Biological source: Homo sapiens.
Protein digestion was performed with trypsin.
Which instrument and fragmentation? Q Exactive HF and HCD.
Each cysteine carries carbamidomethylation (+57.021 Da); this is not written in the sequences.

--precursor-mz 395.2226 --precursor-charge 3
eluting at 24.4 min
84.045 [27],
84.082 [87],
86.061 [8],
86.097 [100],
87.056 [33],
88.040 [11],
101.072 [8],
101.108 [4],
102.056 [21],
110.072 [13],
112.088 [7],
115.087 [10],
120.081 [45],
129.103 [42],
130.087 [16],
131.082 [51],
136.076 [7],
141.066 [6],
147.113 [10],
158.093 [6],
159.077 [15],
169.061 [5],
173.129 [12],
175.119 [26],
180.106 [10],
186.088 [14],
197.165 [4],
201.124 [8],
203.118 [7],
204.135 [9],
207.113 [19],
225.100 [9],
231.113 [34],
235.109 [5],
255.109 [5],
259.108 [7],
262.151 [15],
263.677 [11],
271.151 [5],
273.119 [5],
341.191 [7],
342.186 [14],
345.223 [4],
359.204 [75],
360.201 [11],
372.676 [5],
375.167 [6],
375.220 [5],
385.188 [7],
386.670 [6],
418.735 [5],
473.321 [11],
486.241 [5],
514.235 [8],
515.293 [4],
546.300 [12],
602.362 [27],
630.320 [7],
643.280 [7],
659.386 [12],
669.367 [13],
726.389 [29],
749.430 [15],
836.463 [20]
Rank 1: ANRLVDGVPSR
Conf.: near certain
Modified residues: none; Chemical formula: C49H86N18O16; Calculated monoisotopic mass: 1182.6469 Da; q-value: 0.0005; Order taken from the database: A1-N2, L4-V5
Matched peaks:
| m/z | ion |
|---|---|
| 86.097 | immonium L/I |
| 87.056 | immonium N |
| 88.040 | immonium D |
| 112.088 | immonium R-NH3 |
| 158.093 | a2 |
| 169.061 | b2-NH3 |
| 175.119 | y1 |
| 180.106 | y3++ |
| 186.088 | b2 |
| 262.151 | y2 |
| 341.191 | y3-H2O |
| 342.186 | b3 |
| 359.204 | y3 |
| 515.293 | y5 |
| 630.320 | y6 |
| 669.367 | b6 |
| 726.389 | b7 |
Further peaks fit a co-eluting peptide: SAANSFEIRGK (3+), giving y1 147.113, b2 159.077, y2 204.135, y4 473.321, y5 602.362, y6 749.430, y7 836.463